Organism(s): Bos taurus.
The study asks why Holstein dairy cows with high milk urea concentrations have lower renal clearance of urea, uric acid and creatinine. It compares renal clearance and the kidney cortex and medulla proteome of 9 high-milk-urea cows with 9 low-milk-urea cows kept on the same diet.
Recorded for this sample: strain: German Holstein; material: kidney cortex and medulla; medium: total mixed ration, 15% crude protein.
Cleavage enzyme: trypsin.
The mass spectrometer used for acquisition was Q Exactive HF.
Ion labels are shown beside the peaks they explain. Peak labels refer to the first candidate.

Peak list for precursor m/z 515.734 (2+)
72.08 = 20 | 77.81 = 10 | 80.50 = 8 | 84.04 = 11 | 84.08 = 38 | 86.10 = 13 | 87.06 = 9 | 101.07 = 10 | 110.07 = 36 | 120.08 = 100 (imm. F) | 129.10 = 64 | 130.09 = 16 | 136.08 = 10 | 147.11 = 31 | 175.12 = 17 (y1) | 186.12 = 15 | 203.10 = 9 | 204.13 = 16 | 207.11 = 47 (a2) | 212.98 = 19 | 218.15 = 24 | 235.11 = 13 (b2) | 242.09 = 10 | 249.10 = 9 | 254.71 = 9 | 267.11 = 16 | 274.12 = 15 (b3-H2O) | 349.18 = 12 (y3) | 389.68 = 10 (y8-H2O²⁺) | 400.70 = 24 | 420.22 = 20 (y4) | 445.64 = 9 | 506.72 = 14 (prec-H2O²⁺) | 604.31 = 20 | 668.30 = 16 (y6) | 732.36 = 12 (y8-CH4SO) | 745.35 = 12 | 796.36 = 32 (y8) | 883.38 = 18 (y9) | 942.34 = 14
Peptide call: FSGATM[Oxidation]ASSR
Assignment confidence: near certain, 99%
PTMs: oxidation on M6; Calculated monoisotopic mass: 1029.4549 Da; Intensity explained: 40%; Bonds covered: 6 of 9; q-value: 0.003; From protein: Mitochondrial dicarboxylate carrier (SLC25A10, A0AAA9TQD3); Organism: Bos taurus; Stretches of unproven order: G3-A4, T5-M6